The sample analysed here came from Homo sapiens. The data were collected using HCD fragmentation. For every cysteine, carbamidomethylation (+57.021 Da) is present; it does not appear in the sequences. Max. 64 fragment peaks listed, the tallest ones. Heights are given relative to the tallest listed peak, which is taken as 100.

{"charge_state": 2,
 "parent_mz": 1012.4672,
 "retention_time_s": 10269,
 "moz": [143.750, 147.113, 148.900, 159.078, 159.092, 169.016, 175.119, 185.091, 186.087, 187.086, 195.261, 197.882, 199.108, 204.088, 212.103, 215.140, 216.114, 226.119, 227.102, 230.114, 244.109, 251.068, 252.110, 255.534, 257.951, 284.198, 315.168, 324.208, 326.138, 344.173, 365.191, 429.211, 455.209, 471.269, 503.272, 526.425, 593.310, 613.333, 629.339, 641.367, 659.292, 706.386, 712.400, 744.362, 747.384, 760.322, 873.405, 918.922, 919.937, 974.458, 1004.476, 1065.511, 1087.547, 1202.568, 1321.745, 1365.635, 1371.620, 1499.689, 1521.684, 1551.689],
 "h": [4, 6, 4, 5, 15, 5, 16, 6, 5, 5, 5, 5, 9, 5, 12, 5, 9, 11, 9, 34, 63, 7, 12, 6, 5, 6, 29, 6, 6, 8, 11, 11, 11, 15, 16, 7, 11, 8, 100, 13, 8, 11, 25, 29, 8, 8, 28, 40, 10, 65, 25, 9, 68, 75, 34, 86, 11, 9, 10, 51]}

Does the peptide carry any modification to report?
None.

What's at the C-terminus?
A = alanine.

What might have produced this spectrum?
1) GWTQWYDLTEDGTRPQA (confidence 99%)

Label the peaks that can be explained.
315.168 [y3], 471.269 [y4], 629.339 [y6], 744.362 [y7], 873.405 [y8], 974.458 [y9], 1087.547 [y10], 1202.568 [y11], 1365.635 [y12], 244.109 [b2], 659.292 [b5], 455.209 [b4-H2O], 216.114 [a2], 159.078 [internal-GT], 212.103 [internal-TQ-H2O], 215.140 [internal-LT], 226.119 [internal-PQ], 230.114 [internal-TQ], 159.092 [immonium W]

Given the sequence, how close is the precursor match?
Referenced to the computed m/z of 1012.4609, the error is +6.3 ppm.

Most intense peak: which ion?
It is y6 at m/z 629.339: the last 6 residues (GTRPQA), charge 1+.

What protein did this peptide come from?
Extended synaptotagmin-2 (ESYT2, A0FGR8), residues 903 to 919.